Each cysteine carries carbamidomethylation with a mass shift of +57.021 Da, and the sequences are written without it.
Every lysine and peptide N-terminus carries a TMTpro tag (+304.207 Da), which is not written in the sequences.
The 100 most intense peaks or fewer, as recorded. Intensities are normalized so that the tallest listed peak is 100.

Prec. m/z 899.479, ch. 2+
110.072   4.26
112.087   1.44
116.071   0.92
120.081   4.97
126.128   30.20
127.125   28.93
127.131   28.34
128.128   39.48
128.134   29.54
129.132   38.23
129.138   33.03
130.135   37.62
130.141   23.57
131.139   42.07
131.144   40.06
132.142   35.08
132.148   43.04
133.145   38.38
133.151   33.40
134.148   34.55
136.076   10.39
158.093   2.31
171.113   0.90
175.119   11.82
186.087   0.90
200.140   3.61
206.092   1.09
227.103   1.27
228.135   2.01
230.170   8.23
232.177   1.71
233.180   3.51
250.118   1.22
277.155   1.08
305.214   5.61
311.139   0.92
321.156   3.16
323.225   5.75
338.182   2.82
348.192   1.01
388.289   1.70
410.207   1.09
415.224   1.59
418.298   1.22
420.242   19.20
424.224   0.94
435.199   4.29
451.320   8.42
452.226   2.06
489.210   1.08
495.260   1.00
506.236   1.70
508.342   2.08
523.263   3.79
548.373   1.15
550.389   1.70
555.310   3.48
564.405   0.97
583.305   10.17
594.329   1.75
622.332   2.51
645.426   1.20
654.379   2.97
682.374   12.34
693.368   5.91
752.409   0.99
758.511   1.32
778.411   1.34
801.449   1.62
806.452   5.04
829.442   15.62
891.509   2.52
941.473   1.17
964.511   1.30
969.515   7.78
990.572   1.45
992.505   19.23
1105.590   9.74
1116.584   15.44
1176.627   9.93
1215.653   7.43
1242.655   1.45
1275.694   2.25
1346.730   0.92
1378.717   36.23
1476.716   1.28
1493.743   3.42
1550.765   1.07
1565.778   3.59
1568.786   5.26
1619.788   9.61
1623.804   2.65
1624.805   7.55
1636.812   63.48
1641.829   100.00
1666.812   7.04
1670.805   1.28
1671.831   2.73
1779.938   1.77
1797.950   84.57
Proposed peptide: DYVFYLAVANYR 99%
Theoretical neutral mass: 1796.9422 Da | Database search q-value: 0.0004 | Taxon: Python bivittatus | Stretches of unproven order: none
Interpreted peaks:
112.087 → imm(R-NH3)
120.081 → imm(F)
126.128 → reporter
127.125 → reporter
127.131 → reporter
128.128 → reporter
128.134 → reporter
129.132 → reporter
129.138 → reporter
130.135 → reporter
130.141 → reporter
131.139 → reporter
131.144 → reporter
132.142 → reporter
132.148 → reporter
133.145 → reporter
133.151 → reporter
134.148 → reporter
136.076 → imm(Y)
158.093 → y1-NH3
175.119 → y1
305.214 → whole tag
321.156 → y2-NH3
338.182 → y2
348.192 → int YLA
410.207 → int YVF
420.242 → b1
424.224 → int FYL
435.199 → y3-NH3
452.226 → y3
495.260 → int FYLA
506.236 → y4-NH3
523.263 → y4
555.310 → a2
583.305 → b2
622.332 → y5
654.379 → a3
682.374 → b3
693.368 → y6
801.449 → a4
806.452 → y7
829.442 → b4
964.511 → a5
969.515 → y8
992.505 → b5
1105.590 → b6
1116.584 → y9
1176.627 → b7
1215.653 → y10
1275.694 → b8
1346.730 → b9
1378.717 → y11
1797.950 → prec

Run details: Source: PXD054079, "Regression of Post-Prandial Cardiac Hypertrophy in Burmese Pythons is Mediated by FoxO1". Source species: Python bivittatus. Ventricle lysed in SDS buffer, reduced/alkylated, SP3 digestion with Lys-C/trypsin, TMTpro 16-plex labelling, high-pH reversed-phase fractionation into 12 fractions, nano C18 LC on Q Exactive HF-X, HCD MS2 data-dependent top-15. The peptides result from digestion with trypsin. Instrument | Q Exactive HF-X. The peak lists were processed by MaxQuant, which moves fragments of known charge to their 1+ m/z.